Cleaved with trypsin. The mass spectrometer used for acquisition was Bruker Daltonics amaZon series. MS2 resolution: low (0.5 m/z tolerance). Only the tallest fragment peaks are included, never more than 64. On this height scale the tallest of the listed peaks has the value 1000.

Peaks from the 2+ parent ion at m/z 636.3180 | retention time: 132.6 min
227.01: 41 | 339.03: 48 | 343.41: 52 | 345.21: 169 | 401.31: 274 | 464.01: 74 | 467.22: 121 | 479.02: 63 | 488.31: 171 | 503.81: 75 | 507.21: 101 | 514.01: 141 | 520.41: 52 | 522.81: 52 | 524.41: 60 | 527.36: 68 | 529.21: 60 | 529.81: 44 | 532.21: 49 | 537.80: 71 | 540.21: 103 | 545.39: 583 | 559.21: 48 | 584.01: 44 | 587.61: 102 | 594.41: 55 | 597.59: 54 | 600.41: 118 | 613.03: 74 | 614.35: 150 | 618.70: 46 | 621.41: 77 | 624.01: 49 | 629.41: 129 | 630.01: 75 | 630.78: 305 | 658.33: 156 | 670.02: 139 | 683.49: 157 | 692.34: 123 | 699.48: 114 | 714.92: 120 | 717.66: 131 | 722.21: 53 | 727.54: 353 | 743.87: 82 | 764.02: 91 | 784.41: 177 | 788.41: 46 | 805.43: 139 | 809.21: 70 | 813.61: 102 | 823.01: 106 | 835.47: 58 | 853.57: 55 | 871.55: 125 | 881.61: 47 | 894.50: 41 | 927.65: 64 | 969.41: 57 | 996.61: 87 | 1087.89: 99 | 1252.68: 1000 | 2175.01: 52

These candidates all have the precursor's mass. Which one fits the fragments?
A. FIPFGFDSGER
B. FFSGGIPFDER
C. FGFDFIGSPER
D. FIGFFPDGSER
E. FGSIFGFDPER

Answer: C
b and y ions matched in the spectrum: 0 for A, 1 for B, 10 for C, 1 for D and 2 for E.

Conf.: very high
Peak labels:
y5 545.39
b6 727.54
y3 401.31
b7 784.41
y4 488.31
y6 658.33
b5 614.35
y7 805.43
b8 871.55
b4 467.22
a6 699.48
y5-H2O 527.36
b8-H2O 853.57
y7-NH3 788.41